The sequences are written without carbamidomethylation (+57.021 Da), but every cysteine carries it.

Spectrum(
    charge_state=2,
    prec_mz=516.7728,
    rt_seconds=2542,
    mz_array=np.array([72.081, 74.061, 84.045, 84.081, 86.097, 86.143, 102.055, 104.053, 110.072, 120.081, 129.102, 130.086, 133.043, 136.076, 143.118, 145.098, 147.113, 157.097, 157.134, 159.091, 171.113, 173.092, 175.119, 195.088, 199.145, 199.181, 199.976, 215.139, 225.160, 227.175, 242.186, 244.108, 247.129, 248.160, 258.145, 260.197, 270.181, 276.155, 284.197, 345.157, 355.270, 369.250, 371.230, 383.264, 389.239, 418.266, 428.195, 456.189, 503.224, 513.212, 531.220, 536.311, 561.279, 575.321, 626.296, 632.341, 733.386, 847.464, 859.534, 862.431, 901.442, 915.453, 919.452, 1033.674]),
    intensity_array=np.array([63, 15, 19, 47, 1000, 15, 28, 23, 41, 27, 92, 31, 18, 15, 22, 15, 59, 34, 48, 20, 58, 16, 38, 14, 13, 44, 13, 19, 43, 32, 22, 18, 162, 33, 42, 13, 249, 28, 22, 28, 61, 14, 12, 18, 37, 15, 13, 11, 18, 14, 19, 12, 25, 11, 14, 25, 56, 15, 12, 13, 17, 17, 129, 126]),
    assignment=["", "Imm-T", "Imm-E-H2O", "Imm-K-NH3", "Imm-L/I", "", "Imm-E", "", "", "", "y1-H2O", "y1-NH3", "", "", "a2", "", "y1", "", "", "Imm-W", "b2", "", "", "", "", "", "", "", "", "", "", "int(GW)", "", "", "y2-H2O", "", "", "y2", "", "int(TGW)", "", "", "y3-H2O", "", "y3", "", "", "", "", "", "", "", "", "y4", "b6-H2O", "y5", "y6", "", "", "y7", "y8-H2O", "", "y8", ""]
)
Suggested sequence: IGETGWIEK (confidence 0.70); alternatively LGETGWIEK (confidence 0.25)
Observed mass: 1031.531 Da

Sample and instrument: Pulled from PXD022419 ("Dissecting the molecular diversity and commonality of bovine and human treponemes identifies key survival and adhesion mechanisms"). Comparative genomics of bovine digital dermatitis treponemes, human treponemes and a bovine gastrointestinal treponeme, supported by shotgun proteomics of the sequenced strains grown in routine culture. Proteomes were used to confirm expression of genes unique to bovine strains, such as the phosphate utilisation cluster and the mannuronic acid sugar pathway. Sample conditions: organism: Treponema phagedenis; material: cell pellet. Proteins were digested with trypsin. Spectrometer: Q Exactive.